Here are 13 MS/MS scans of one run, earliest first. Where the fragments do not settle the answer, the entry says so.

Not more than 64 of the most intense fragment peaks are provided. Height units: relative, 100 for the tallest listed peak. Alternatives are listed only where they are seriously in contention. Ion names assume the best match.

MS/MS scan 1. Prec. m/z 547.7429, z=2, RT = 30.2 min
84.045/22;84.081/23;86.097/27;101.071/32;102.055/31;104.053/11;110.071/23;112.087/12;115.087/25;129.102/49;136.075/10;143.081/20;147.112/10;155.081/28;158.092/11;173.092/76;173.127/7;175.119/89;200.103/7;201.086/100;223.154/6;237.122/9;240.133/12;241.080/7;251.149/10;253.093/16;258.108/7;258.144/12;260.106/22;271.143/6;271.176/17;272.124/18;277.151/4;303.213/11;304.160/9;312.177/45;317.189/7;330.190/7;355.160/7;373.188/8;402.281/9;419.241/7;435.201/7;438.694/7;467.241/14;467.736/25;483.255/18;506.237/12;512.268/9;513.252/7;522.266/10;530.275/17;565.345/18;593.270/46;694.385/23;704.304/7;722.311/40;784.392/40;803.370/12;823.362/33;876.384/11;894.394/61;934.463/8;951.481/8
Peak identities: 175.119 is y1 +R; 304.160 is y2 +E; 435.201 is y3 +M; 506.237 is y4 +A; 593.270 is y5 +S; 722.311 is y6 +E; 823.362 is y7 +T; 894.394 is y8 +A; 201.086 is b2 +AE; 272.124 is b3 +A; 158.092 is y1-17; 704.304 is y6-18; 876.384 is y8-18; 438.694 is y8-18^2+; 355.160 is b4-18; 173.092 is a2; 84.045 is E-18 immonium; 102.055 is E immonium; 104.053 is M immonium; 112.087 is R-17 immonium
Top hit: AEATESAMER [almost certain]

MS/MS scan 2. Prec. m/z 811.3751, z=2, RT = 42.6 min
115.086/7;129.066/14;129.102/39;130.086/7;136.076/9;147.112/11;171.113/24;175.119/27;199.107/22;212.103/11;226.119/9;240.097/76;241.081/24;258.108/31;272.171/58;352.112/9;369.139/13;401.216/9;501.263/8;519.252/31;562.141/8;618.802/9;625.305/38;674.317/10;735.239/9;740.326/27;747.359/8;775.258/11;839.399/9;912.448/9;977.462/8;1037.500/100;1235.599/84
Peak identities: 175.119 is y1 +R; 272.171 is y2 +P; 401.216 is y3 +E; 625.305 is y5 +SH; 740.326 is y6 +D; 839.399 is y7 +V; 1037.500 is y9 +PT; 519.252 is y9^2+; 1235.599 is y11 +PT; 258.108 is b2 +EQ; 674.317 is y12-17^2+; 240.097 is b2-18; 241.081 is b2-17; 369.139 is b3-18; 171.113 is int. PT-28; 199.107 is int. PT
Top hit: EQEPTPTVDSHEPR [almost certain]

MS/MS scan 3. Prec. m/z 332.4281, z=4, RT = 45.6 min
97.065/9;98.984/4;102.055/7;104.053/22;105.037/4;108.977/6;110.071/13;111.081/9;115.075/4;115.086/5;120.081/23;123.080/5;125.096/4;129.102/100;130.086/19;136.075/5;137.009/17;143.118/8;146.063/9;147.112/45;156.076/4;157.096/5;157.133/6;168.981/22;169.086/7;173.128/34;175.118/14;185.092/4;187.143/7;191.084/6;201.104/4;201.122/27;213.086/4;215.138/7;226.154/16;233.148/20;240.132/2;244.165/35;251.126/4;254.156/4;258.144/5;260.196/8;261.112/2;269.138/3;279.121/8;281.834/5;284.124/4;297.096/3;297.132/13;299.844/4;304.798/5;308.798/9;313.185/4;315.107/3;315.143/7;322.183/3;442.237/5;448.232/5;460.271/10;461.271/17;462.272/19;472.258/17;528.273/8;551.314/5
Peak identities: 147.112 is y1 +K; 244.165 is y2 +P; 472.258 is y4 +PM; 442.237 is y8^2+; 129.102 is y1-18; 130.086 is y1-17; 226.154 is y2-18; 191.084 is a2; 284.124 is int. PDA; 313.185 is int. SPK; 104.053 is M immonium
Top hit: MSPKPDAKPMPK [highly likely]

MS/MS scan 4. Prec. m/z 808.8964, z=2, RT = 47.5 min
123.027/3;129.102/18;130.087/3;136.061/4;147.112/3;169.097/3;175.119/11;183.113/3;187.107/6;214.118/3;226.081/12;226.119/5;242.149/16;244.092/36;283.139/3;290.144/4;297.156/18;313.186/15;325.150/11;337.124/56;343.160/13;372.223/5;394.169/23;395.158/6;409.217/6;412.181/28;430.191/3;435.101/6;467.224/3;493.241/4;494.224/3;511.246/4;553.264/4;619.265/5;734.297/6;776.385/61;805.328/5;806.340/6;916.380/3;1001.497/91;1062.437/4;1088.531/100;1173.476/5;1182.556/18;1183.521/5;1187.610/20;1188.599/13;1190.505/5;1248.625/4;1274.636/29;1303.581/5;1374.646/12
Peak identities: 175.119 is y1 +R; 776.385 is y8; 1001.497 is y10 +PQ; 1088.531 is y11 +S; 1274.636 is y13 +SV; 244.092 is b2 +EN; 343.160 is b3 +V; 430.191 is b4 +S; 226.081 is b2-18; 325.150 is b3-18; 412.181 is b4-18; 511.246 is b5-18; 169.097 is int. VS-18; 187.107 is int. VS; 214.118 is int. NV; 226.119 is int. PQ; 283.139 is int. QPG; 467.224 is int. PQPGS
Top hit: ENVSVSPQPGSSSVSR [highly likely]
Likely co-fragmented peptide: IQALQQQADEAEDR [z=2] - 242.149 is b2; 290.144 is y2; 313.186 is b3; 619.265 is y5; 734.297 is y6; 805.328 is y7

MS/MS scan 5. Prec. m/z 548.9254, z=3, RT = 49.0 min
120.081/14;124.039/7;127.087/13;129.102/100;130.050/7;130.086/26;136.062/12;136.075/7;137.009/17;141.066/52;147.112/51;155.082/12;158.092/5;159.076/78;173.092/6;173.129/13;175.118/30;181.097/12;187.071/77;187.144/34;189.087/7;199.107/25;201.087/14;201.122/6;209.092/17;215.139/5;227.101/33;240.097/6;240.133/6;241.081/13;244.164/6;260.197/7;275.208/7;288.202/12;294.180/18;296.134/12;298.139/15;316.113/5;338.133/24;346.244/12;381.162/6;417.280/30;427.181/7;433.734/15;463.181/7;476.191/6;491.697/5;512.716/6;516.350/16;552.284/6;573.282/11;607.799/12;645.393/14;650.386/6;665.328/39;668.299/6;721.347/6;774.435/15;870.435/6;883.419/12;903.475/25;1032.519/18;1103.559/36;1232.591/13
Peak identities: 147.112 is y1 +K; 275.208 is y2 +K; 346.244 is y3 +A; 417.280 is y4 +A; 516.350 is y5 +V; 645.393 is y6 +E; 774.435 is y7 +E; 903.475 is y8 +E; 1032.519 is y9 +E; 1103.559 is y10 +A; 552.284 is y10^2+; 1232.591 is y11 +E; 665.328 is y12^2+ +P; 187.071 is b2 +GE; 316.113 is b3 +E; 129.102 is y1-18; 130.086 is y1-17; 607.799 is y11-18^2+; 159.076 is a2; 173.092 is int. EA-28; 199.107 is int. EP-28; 201.087 is int. EA; 209.092 is int. EP-18; 227.101 is int. EP; 298.139 is int. PEA; 427.181 is int. EPEA
Top hit: GEEPEAEEEEVAAKK [almost certain]

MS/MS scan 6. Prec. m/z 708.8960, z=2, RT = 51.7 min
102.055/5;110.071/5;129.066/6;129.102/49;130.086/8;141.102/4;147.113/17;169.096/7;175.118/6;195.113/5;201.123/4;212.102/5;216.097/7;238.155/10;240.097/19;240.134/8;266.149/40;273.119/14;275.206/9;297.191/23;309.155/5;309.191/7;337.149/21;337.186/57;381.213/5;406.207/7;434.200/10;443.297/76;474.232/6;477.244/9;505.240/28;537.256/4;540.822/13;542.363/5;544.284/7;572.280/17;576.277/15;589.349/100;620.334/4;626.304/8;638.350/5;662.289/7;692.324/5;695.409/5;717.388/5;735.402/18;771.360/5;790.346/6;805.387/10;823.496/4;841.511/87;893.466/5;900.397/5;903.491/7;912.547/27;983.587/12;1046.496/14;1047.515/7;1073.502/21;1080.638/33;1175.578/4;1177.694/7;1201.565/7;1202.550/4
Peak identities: 147.113 is y1 +K; 275.206 is y2 +K; 443.297 is y4 +PA; 542.363 is y5 +V; 841.511 is y8 +PTT; 912.547 is y9 +A; 983.587 is y10 +A; 1080.638 is y11 +P; 540.822 is y11^2+; 1177.694 is y12 +P; 589.349 is y12^2+; 240.097 is b2 +[-17.0265]-QQ; 337.149 is b3 +P; 434.200 is b4 +P; 505.240 is b5 +A; 576.277 is b6 +A; 129.102 is y1-18; 130.086 is y1-17; 823.496 is y8-18; 212.102 is a2; 309.155 is a3; 406.207 is a4; 477.244 is a5; 141.102 is int. PA-28; 169.096 is int. PA; 195.113 is int. PP; 201.123 is int. TV; 240.134 is int. PAA; 266.149 is int. PPA; 297.191 is int. PAK; 337.186 is int. PPAA
Top hit: [-17.0265]-QQPPAAPTTVPAKK [almost certain]

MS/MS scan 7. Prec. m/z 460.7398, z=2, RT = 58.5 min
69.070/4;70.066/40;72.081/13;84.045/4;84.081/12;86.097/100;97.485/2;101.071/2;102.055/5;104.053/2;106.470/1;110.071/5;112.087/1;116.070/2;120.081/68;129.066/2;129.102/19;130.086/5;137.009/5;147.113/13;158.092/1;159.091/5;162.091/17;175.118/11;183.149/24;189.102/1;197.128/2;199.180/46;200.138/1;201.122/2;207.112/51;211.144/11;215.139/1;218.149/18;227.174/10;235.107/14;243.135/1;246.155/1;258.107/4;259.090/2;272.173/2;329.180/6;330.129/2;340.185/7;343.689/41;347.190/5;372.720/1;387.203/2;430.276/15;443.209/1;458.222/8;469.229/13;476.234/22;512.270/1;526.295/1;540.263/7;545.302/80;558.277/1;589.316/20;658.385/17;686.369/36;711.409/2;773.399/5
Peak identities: 147.113 is y1 +K; 218.149 is y2 +A; 347.190 is y3 +E; 476.234 is y4 +E; 589.316 is y5 +I; 686.369 is y6 +P; 343.689 is y6^2+; 773.399 is y7 +S; 387.203 is y7^2+; 235.107 is b2 +FS; 129.102 is y1-18; 130.086 is y1-17; 200.138 is y2-18; 201.122 is y2-17; 329.180 is y3-18; 458.222 is y4-18; 207.112 is a2; 183.149 is int. PI-28; 211.144 is int. PI; 215.139 is int. IE-28; 243.135 is int. IE; 259.090 is int. EE; 330.129 is int. EEA; 340.185 is int. PIE; 443.209 is int. IEEA; 469.229 is int. PIEE; 540.263 is int. PIEEA; 70.066 is P immonium; 84.045 is E-18 immonium; 84.081 is K-17 immonium; 86.097 is L/I immonium; 102.055 is E immonium; 120.081 is F immonium
Top hit: FSPIEEAK [almost certain]

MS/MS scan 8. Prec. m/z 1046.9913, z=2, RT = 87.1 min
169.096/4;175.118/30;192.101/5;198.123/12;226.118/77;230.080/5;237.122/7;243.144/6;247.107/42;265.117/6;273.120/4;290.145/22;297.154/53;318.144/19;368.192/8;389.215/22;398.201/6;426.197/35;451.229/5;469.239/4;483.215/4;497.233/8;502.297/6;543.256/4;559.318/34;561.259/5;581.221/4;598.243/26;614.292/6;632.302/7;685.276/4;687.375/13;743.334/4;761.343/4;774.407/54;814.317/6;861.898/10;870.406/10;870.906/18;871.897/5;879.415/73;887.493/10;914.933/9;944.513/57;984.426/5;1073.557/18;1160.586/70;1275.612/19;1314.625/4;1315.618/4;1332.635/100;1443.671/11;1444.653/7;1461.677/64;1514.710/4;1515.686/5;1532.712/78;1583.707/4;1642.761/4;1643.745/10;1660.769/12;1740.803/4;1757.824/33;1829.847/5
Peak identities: 175.118 is y1 +R; 290.145 is y2 +D; 389.215 is y3 +V; 502.297 is y4 +L; 559.318 is y5 +G; 687.375 is y6 +Q; 774.407 is y7 +S; 887.493 is y8 +L; 944.513 is y9 +G; 1073.557 is y10 +E; 1160.586 is y11 +S; 1275.612 is y12 +D; 1332.635 is y13 +G; 1461.677 is y14 +E; 1532.712 is y15 +A; 1660.769 is y16 +Q; 1757.824 is y17 +P; 879.415 is y17^2+; 914.933 is y18^2+ +A; 265.117 is b2 +YT; 561.259 is b5 +APQ; 632.302 is b6 +A; 761.343 is b7 +E; 273.120 is y2-17; 1314.625 is y13-18; 1315.618 is y13-17; 1443.671 is y14-18; 1444.653 is y14-17; 1514.710 is y15-18; 1515.686 is y15-17; 1642.761 is y16-18; 1643.745 is y16-17; 1740.803 is y17-17; 870.406 is y17-18^2+; 870.906 is y17-17^2+; 247.107 is b2-18; 318.144 is b3-18; 543.256 is b5-18; 614.292 is b6-18; 743.334 is b7-18; 237.122 is a2; 169.096 is int. AP; 198.123 is int. PQ-28; 226.118 is int. PQ; 297.154 is int. APQ; 368.192 is int. APQA; 398.201 is int. TAPQ; 426.197 is int. PQAE; 483.215 is int. PQAEG; 598.243 is int. PQAEGD
Top hit: YTAPQAEGDSEGLSQGLVDR [almost certain]

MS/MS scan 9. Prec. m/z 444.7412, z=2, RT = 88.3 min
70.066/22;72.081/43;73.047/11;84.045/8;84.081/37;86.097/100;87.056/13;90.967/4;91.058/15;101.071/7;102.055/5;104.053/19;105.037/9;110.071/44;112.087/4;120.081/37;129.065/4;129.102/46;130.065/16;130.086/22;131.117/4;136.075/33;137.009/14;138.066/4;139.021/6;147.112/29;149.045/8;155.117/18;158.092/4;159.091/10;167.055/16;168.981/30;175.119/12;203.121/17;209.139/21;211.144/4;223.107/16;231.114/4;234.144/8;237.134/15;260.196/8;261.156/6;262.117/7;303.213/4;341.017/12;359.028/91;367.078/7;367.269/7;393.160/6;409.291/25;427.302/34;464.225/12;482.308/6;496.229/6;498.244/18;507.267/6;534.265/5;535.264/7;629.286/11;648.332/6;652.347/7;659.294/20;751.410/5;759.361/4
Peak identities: 147.112 is y1 +K; 260.196 is y2 +L; 652.347 is y5 +FNM; 751.410 is y6 +V; 237.134 is b2 +HV; 498.244 is b4 +FN; 629.286 is b5 +M; 129.102 is y1-18; 130.086 is y1-17; 209.139 is a2; 393.160 is int. FNM; 72.081 is V immonium; 84.081 is K-17 immonium; 86.097 is L/I immonium; 87.056 is N immonium; 104.053 is M immonium; 110.071 is H immonium; 120.081 is F immonium
Top hit: HVFNMLK [almost certain]

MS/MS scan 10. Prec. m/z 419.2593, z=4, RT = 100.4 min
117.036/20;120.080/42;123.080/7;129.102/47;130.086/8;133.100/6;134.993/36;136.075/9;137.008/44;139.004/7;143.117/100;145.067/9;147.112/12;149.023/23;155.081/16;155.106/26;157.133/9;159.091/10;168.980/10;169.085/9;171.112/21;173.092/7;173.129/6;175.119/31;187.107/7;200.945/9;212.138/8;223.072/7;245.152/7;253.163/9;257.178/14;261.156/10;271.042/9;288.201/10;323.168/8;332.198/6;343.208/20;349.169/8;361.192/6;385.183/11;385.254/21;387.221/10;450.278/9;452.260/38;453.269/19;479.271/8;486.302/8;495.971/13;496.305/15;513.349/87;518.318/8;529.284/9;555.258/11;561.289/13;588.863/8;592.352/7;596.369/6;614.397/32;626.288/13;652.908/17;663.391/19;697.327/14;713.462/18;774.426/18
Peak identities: 147.112 is y1 +K; 513.349 is y4 +PLR; 257.178 is y4^2+; 614.397 is y5 +T; 713.462 is y6 +V; 518.318 is y9^2+ +PPQ; 596.369 is y10^2+ +R; 652.908 is y11^2+ +L; 171.112 is b2 +GL; 129.102 is y1-18; 130.086 is y1-17; 143.117 is a2; 323.168 is int. PPQ; 479.271 is int. RPPQ
Top hit: GLQALRPPQVTPLRK [almost certain]

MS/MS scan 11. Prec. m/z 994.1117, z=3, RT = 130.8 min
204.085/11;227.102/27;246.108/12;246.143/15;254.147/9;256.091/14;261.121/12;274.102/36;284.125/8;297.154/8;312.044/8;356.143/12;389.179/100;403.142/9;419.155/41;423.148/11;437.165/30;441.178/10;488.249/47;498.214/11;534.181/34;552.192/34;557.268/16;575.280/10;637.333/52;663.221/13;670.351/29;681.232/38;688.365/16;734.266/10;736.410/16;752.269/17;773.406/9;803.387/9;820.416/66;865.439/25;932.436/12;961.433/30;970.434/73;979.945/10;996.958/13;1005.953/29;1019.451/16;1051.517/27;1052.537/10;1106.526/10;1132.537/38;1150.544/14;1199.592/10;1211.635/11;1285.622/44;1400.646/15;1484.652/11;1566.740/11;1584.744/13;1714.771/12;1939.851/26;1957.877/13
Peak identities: 637.333 is y5; 736.410 is y6 +V; 865.439 is y7 +E; 1051.517 is y8 +W; 1285.622 is y10 +SF; 1400.646 is y11 +D; 1957.877 is y16; 1150.544 is y20^2+; 274.102 is b3 +[+42.0106]-SGS; 437.165 is b4 +Y; 552.192 is b5 +D; 681.232 is b6 +E; 752.269 is b7 +A; 1484.652 is y12-17; 1584.744 is y13-18; 1714.771 is y14-17; 1939.851 is y16-18; 970.434 is y16-18^2+; 1005.953 is y17-18^2+; 1106.526 is y19-17^2+; 256.091 is b3-18; 419.155 is b4-18; 534.181 is b5-18; 663.221 is b6-18; 734.266 is b7-18; 246.108 is a3; 227.102 is int. PE; 356.143 is int. PEE; 403.142 is int. DEAS; 423.148 is int. GSYD
Top hit: [+42.0106]-SGSYDEASLAPEETTDSFWEVGNYKR [highly likely]

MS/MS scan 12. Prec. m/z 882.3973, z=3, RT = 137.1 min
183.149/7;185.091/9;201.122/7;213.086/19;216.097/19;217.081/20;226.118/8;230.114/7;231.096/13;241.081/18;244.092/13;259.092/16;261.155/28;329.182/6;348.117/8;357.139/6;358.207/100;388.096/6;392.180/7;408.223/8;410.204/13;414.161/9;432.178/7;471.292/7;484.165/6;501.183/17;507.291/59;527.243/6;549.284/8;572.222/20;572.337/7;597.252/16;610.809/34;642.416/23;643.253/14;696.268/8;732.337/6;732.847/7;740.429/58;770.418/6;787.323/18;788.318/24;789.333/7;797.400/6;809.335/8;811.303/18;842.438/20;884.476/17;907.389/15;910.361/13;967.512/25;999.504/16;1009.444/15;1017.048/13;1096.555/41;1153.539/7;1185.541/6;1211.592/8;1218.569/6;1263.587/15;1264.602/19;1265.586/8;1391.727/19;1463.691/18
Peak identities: 261.155 is y3 +GGK; 358.207 is y4 +P; 471.292 is y5 +L; 572.337 is y6 +T; 740.429 is y8 +PA; 884.476 is y10 +GS; 999.504 is y11 +D; 1096.555 is y12 +P; 1211.592 is y13 +D; 1265.586 is y25^2+; 809.335 is b8; 1264.602 is y14-18; 348.117 is b3-18; 244.092 is int. GDA; 357.139 is int. PDGS; 392.180 is int. LYD
Top hit: DSYSGDALYDLYADPDGSPATLPGGK [highly likely]

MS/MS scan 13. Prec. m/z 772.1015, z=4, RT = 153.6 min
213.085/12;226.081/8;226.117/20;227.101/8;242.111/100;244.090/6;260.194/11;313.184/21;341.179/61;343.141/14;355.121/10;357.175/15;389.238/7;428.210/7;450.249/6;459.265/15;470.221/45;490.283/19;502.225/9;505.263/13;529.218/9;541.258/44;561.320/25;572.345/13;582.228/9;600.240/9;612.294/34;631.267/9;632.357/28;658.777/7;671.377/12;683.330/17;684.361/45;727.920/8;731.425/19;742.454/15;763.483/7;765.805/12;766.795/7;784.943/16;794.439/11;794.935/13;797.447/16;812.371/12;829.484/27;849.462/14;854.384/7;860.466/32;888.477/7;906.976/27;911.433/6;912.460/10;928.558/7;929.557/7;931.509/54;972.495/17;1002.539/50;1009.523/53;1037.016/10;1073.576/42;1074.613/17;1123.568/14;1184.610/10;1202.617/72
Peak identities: 450.249 is y4; 684.361 is y6 +PH; 797.447 is y7 +L; 912.460 is y8 +D; 1009.523 is y9 +P; 505.263 is y9^2+; 1123.568 is y10 +N; 600.240 is b7-18
Top hit: STSGPGMPMNWPQFEEWNPDLPHTTTK [about even]

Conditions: Species listed for the study: Macaca mulatta and Rattus norvegicus. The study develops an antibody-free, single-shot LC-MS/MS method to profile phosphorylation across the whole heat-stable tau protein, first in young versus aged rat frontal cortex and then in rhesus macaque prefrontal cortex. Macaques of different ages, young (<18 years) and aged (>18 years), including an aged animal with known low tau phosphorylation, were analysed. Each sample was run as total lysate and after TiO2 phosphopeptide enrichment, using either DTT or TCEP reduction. Experimental condition: material: dorsolateral prefrontal cortex; time: 15.5 years of age; age group: young; extract: heat-stable fraction, total lysate (unenriched). For digestion, trypsin was used. Instrument used: Q Exactive.